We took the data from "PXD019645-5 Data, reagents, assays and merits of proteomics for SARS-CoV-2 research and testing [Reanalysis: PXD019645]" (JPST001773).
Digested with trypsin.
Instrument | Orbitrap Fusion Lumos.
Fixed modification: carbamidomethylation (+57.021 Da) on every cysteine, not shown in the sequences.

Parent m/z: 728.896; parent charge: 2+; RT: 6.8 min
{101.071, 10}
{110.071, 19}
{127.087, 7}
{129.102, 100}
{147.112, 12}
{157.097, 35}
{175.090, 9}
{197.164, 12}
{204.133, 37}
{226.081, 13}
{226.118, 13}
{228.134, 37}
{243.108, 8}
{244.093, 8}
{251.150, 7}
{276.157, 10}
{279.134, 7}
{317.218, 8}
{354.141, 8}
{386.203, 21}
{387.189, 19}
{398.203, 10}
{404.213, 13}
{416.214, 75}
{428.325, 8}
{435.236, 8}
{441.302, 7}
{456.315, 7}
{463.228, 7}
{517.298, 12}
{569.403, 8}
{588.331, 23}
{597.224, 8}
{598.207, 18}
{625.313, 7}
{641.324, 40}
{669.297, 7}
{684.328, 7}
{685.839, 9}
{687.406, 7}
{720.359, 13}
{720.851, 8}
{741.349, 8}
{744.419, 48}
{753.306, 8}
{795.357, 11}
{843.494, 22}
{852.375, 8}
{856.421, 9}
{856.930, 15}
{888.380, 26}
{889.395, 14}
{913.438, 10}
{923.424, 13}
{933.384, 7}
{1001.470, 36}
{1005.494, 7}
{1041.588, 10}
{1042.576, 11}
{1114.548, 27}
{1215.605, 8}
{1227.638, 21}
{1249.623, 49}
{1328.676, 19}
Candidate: KTLLLCSPQPDGK
Confidence: 99%
Alternative assignments: nothing close
Monoisotopic mass: 1455.7756 Da
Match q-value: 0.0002
Assignments: 129.102 = y1-H2O; 416.214 = y4; 641.324 = y6; 204.133 = y2; 1001.470 = y9; 1114.548 = y10; 888.380 = y8; 1227.638 = y11; 1328.676 = y12; 147.112 = y1; 398.203 = y4-H2O; 1041.588 = b9; 101.071 = imm Q; 428.325 = a4; 569.403 = b5; 456.315 = b4; 441.302 = int. TLLL